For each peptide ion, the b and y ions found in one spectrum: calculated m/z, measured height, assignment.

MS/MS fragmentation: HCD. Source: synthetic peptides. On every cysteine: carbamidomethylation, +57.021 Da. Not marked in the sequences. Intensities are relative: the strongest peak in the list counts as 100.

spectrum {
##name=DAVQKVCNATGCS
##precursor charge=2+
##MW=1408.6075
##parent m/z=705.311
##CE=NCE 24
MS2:
187.071  53 [b2] | 266.081  100 [y2] | 286.140  70 [b3] | 323.102  76 [y3] |
414.198  34 [b4] | 424.150  83 [y4] | 458.221  6 [b8^2] | 493.740  21 [b9^2] |
495.187  33 [y5] | 542.293  20 [b5] | 544.264  33 [b10^2] | 562.745  28 [y10^2] |
572.774  22 [b11^2] | 609.230  36 [y6] | 612.279  43 [y11^2] | 641.362  77 [b6] |
652.790  37 [b12^2] | 769.260  44 [y7] | 801.392  53 [b7] | 868.329  24 [y8] |
915.435  25 [b8] | 986.472  62 [b9] | 996.424  49 [y9] | 1087.520  58 [b10] |
1124.482  42 [y10] | 1144.542  32 [b11] | 1223.551  4 [y11]
}

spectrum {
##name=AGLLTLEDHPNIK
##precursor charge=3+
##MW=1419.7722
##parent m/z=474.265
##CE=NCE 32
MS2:
129.066  17 [b2] | 147.113  20 [y1] | 242.150  44 [b3] | 260.197  9 [y2] |
304.679  4 [y5^2] | 355.234  2 [b4] | 362.193  6 [y6^2] | 374.240  10 [y3] |
426.714  14 [y7^2] | 456.282  1 [b5] | 471.293  100 [y4] | 483.256  57 [y8^2] |
533.780  95 [y9^2] | 590.322  57 [y10^2] | 608.352  41 [y5] | 646.864  4 [y11^2] |
675.375  6 [y12^2] | 723.378  34 [y6] | 852.421  73 [y7] | 965.505  43 [y8] |
1066.553  30 [y9] | 1179.637  4 [y10]
}

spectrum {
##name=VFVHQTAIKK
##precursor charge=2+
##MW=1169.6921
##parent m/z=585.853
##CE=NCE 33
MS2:
147.113  63 [y1] | 247.144  100 [b2] | 275.208  52 [y2] | 346.213  4 [b3] |
356.692  3 [b6^2] | 388.292  10 [y3] | 413.251  86 [y7^2] | 459.329  8 [y4] |
462.785  49 [y8^2] | 483.271  25 [b4] | 536.319  44 [y9^2] | 560.377  31 [y5] |
611.330  20 [b5] | 688.435  48 [y6] | 712.378  21 [b6] | 783.415  43 [b7] |
825.494  97 [y7] | 896.499  27 [b8] | 924.562  52 [y8] | 1024.594  7 [b9] |
1071.631  7 [y9]
}

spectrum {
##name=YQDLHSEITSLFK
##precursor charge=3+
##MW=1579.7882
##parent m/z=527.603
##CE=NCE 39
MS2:
147.113  100 [y1] | 292.129  19 [b2] | 294.181  90 [y2] | 407.156  14 [b3] |
407.265  19 [y3] | 437.190  5 [b7^2] | 494.297  19 [y4] | 531.285  48 [y9^2] |
587.827  5 [y10^2] | 595.345  29 [y5] | 645.340  10 [y11^2] | 708.429  14 [y6] |
837.472  14 [y7] | 873.374  10 [b7] | 924.504  48 [y8] | 1061.563  10 [y9]
}

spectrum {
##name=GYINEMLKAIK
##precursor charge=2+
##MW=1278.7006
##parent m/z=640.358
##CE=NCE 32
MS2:
147.113  33 [y1] | 221.092  64 [b2] | 260.197  11 [y2] | 331.234  22 [y3] |
334.176  14 [b3] | 448.219  2 [b4] | 459.329  20 [y4] | 473.773  21 [y8^2] |
475.244  2 [b8^2] | 530.315  34 [y9^2] | 572.413  18 [y5] | 577.262  5 [b5] |
611.847  5 [y10^2] | 703.453  34 [y6] | 708.302  4 [b6] | 821.386  4 [b7] |
832.496  34 [y7] | 946.539  100 [y8] | 949.481  2 [b8] | 1020.518  15 [b9] |
1059.623  29 [y9] | 1133.602  6 [b10]
}